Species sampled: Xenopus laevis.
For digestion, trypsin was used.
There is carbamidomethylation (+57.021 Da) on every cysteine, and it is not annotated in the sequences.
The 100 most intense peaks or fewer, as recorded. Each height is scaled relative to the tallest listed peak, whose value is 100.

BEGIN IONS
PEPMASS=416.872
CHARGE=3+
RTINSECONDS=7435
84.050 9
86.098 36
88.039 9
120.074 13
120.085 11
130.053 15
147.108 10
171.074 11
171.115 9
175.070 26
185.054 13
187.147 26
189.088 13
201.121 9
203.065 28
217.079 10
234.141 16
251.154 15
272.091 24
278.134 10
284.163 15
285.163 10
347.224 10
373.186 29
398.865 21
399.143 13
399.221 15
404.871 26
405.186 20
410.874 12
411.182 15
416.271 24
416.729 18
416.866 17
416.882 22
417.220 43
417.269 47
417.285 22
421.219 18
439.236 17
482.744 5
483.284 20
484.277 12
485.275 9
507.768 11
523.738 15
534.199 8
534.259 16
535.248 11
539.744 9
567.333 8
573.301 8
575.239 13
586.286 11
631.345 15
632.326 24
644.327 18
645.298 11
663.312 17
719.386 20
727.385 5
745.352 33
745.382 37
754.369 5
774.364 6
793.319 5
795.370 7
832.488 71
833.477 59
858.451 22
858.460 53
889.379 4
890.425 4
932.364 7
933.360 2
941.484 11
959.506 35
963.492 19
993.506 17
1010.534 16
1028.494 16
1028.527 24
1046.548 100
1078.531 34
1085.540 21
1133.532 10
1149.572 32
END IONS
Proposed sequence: DSSTLTCHISK
P(correct): 0.99
Mods: only the fixed ones; Elemental formula: C50H85N15O20S; Calculated monoisotopic mass: 1247.5816 Da; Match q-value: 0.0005; Stretches of unproven order: none
Identified fragments:
  1046.548 y9
  86.098 imm L/I
  959.506 y8
  745.352 y6
  373.186 y6(2+)
  203.065 b2
  175.070 a2
  272.091 b3-H2O
  1028.527 y9-H2O
  858.451 y7
  644.327 y5
  421.219 y7-NH3(2+)
  416.866 parent(3+)
  234.141 y2
  411.182 parent-NH3(3+)
  399.143 internal TCH
  185.054 b2-H2O
  410.874 parent-H2O(3+)
  484.277 y4
  941.484 y8-H2O
  147.108 y1
  347.224 y3
  1133.532 y10
  88.039 a1